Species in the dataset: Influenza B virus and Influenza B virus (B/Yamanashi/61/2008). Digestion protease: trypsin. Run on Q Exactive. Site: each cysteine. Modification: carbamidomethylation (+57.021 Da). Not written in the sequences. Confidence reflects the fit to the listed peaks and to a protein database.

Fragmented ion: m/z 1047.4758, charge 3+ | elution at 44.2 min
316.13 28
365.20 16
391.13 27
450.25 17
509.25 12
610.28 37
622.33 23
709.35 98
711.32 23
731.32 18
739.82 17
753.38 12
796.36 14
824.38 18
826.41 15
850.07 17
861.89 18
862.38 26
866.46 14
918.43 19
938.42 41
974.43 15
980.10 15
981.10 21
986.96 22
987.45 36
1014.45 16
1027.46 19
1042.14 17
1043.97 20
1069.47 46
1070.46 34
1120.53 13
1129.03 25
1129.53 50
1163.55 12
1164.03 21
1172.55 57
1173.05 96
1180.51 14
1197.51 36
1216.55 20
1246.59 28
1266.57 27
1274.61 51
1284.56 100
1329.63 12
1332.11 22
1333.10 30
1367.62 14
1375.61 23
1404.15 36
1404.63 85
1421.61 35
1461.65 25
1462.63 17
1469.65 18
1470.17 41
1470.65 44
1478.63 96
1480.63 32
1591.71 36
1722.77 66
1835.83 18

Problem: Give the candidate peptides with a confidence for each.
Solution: TTMGSDGFSGLNHIMIGHSQMNDVCFQR (99%)

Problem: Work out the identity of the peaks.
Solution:
mz,ion
1284.56,y10+
709.35,y5+
1173.05,y20++ iso1
1478.63,y12+
1722.77,y14+
1172.55,y20++
1274.61,y22++
1129.53,y19++ iso1
1069.47,y8+
938.42,y7+
610.28,y4+
1591.71,y13+
987.45,y16++ iso1
1404.15,y25++
1197.51,y9+
1421.61,y11+
316.13,b3-H2O+
862.38,y14++ iso1
1129.03,y19++
711.32,y11++
1375.61,y24++
1332.11,y23++
986.96,y16++
1164.03,y20-NH3++
1216.55,b23++
1043.97,y17++
918.43,y15++
1027.46,b20-H2O++
861.89,y14++
1835.83,y15+
824.38,y6+
731.32,y12-NH3++
1469.65,y26++
739.82,y12++
450.25,y3+
365.20,internal-LNH
980.10,y26+++
796.36,y13++
1180.51,y9-NH3+
1120.53,y19-NH3++
1163.55,y20-H2O++